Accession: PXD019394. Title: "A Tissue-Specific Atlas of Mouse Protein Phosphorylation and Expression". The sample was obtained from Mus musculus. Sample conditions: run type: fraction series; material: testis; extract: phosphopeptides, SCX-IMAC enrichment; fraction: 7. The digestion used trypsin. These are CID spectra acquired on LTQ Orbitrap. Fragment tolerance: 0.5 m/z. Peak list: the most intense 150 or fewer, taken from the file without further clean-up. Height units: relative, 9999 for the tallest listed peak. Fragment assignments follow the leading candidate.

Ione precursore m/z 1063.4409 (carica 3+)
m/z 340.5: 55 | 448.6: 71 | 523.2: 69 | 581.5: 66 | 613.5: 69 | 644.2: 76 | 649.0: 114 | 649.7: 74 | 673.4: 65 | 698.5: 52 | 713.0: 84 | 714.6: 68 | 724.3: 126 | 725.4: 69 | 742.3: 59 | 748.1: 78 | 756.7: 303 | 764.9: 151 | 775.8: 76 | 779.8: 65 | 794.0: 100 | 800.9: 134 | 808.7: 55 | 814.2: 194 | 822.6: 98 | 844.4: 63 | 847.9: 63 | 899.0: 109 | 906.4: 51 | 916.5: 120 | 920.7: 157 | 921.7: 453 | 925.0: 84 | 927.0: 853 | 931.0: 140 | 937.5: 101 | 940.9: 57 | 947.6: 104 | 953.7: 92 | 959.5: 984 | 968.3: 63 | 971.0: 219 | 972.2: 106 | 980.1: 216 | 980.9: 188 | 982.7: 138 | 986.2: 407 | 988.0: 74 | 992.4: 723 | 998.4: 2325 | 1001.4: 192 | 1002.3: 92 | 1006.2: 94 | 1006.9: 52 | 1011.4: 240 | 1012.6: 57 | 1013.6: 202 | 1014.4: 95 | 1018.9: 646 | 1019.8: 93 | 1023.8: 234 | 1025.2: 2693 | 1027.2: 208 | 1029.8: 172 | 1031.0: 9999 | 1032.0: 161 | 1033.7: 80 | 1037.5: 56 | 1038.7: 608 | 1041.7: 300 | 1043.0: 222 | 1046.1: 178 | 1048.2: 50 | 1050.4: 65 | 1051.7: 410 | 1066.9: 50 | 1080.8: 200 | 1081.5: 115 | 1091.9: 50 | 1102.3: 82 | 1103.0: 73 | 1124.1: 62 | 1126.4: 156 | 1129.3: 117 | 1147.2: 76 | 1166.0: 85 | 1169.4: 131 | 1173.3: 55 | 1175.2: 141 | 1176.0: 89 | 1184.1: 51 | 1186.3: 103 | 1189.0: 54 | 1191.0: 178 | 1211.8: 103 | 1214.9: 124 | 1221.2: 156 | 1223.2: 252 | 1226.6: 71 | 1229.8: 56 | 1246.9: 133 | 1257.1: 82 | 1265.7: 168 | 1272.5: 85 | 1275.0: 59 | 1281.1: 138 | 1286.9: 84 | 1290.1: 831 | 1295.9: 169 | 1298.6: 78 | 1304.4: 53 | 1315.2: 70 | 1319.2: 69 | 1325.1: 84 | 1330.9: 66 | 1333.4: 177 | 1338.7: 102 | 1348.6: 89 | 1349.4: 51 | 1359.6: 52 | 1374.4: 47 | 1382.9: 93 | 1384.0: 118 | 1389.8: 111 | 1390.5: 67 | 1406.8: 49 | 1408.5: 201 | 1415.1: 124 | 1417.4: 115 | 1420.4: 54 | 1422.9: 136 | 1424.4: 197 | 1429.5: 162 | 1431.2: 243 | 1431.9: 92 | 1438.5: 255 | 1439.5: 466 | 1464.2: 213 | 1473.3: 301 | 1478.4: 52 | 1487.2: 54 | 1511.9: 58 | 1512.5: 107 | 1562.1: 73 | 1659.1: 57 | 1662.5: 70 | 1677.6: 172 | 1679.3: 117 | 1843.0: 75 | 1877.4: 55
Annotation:
y(12)++: 756.7
y(16)++: 980.1
y(21)++: 1290.1
y(23)++: 1431.2
y(24)+++: 992.4
b(23)++: 1408.5
y(16)-H2O++: 971.0
y(17)-H3PO4++: 1011.4
y(23)-H3PO4+++: 921.7
y(24)-H3PO4++: 1438.5
y(24)-H3PO4+++: 959.5
b(24)-H2O++: 1464.2
precursor-H3PO4+++: 1031.0
Proposed sequence: TLLS(+79.97)DTETEC(+57.02)GC(+57.02)DDSKTDIS(+79.97)WLKEPK - 35%; else TLLSDT(+79.97)ETEC(+57.02)GC(+57.02)DDSKTDIS(+79.97)WLKEPK - 20%; else TLLS(+79.97)DTETEC(+57.02)GC(+57.02)DDS(+79.97)KTDISWLKEPK - 10%; else TLLSDTET(+79.97)EC(+57.02)GC(+57.02)DDSKTDIS(+79.97)WLKEPK - 10%